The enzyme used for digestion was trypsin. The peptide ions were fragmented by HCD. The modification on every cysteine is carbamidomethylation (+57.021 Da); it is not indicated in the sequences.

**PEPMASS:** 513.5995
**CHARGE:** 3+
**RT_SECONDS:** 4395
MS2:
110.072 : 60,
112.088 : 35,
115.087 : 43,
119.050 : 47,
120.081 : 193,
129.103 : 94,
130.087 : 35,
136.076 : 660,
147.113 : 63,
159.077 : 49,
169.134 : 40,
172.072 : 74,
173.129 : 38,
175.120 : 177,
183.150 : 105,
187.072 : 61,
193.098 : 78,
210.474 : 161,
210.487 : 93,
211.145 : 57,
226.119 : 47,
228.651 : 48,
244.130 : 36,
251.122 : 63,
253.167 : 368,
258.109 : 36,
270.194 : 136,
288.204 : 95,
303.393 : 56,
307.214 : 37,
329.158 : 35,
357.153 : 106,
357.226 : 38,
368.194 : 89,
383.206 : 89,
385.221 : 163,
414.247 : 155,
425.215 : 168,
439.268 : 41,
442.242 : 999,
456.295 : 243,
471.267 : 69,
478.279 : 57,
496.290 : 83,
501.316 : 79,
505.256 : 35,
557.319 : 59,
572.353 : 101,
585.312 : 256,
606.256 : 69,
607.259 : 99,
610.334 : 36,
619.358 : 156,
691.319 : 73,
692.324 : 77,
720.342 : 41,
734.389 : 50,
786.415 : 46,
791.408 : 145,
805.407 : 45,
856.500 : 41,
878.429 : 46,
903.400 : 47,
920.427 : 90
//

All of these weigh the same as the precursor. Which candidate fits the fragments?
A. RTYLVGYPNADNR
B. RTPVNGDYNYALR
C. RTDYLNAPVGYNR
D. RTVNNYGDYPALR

RTVNNYGDYPALR (D). Matched b and y fragment ions: 1 for A, 2 for B, 1 for C and 11 for D.

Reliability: secure
Matched peaks: 112.088: imm. R-17, 136.076: imm. Y, 175.120: y(1), 228.651: y(4)^2, 270.194: y(2)-18, 288.204: y(2), 357.226: b(3), 439.268: y(4)-17, 456.295: y(4), 471.267: b(4), 557.319: a(5), 585.312: b(5), 619.358: y(5), 734.389: y(6), 791.408: y(7), 903.400: b(8)-17, 920.427: b(8)